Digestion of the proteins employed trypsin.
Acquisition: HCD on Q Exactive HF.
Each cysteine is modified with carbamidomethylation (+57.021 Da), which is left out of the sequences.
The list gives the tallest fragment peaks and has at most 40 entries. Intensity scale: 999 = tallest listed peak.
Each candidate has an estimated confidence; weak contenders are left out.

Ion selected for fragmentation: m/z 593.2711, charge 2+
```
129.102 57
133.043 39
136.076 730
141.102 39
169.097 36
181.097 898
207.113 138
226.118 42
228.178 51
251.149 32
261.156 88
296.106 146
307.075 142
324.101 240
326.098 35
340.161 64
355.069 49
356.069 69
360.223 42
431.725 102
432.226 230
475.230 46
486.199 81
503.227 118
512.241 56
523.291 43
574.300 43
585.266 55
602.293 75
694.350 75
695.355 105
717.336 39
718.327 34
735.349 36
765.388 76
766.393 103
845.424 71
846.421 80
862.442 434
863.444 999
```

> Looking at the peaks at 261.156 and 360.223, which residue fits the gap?
Gap of 99.067 observed, consistent with residue mass 99.068 for valine (V).

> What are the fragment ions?
  261.156 y2
  360.223 y3
  523.291 y4
  694.350 y6
  765.388 y7
  862.442 y8
  431.725 y8++
  324.101 b2
  129.102 y1-H2O
  503.227 y9-NH3++
  296.106 a2
  226.118 int. PAG
  340.161 int. PAGN
  602.293 int. PAGNYV
  133.043 C(cam) immonium
  136.076 Y immonium

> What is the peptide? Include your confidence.
YCPAGNYVNK, probability 99%

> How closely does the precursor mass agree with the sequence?
The expected m/z is 593.2715, making the error -0.7 ppm.

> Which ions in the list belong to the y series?
y2, y3, y4, y6, y7 and y8.

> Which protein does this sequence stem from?
Cysteine-rich secretory protein 3 (CRISP3, O19010), residues 171 to 180; number of other genes with the same peptide: 1.

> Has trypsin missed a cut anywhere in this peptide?
None present.